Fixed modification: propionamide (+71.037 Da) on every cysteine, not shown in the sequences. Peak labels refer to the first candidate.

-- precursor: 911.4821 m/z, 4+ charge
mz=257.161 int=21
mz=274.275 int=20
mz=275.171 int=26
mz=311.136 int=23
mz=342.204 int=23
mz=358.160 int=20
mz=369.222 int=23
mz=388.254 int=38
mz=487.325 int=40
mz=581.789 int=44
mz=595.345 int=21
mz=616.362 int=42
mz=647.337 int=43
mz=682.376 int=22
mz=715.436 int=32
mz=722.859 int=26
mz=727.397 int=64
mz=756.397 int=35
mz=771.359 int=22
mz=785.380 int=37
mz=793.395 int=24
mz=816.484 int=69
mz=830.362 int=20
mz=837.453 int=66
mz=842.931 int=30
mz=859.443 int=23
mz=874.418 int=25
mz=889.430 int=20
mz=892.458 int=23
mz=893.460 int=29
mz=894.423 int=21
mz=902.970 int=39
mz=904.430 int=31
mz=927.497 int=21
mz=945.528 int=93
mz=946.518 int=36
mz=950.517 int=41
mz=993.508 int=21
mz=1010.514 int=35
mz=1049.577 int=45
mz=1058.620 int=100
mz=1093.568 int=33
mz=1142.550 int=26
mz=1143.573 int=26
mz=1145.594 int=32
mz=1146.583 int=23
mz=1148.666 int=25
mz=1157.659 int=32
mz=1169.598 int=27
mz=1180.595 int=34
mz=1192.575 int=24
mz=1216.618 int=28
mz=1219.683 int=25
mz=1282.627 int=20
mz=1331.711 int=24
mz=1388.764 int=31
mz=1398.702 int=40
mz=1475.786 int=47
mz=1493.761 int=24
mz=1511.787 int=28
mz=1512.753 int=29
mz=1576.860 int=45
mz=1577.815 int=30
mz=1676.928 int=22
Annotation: 275.17 [y2], 388.25 [y3], 487.33 [y4], 616.36 [y5], 715.44 [y6], 816.48 [y7], 945.53 [y8], 1058.62 [y9], 1157.66 [y10], 1388.76 [y13], 1475.79 [y14], 1576.86 [y15], 342.20 [b3], 727.40 [b7], 1010.51 [b10], 1398.70 [b13], 1511.79 [b14], 257.16 [y2-H2O], 927.50 [y8-H2O], 595.35 [b6-H2O], 993.51 [b10-NH3], 1093.57 [b11-H2O], 1493.76 [b14-H2O], 358.16 [int IED]
First choice: LVEGTINPGETCLIIEDVVTSGSSVLETVEVLQK (secure, 99%)
Monoisotopic mass: 3641.8961 Da; Precursor error: +0.9 ppm; Cleavages seen: 17 of 33; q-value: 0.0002; Protein: Uridine 5'-monophosphate synthase (UMPS, P11172); Location: 108-141; Taxon: Homo sapiens; Precursor neutral mass: 3641.899 Da; Order not shown by the fragments: L1-E3, G4-N7, P8-E10, T11-L13, I15-V19, G22-S24, Q33-K34

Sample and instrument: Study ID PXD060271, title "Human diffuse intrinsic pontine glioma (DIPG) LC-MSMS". The sample material stems from Homo sapiens. Digestion was done with trypsin. MS/MS on Q Exactive HF, fragmentation by HCD.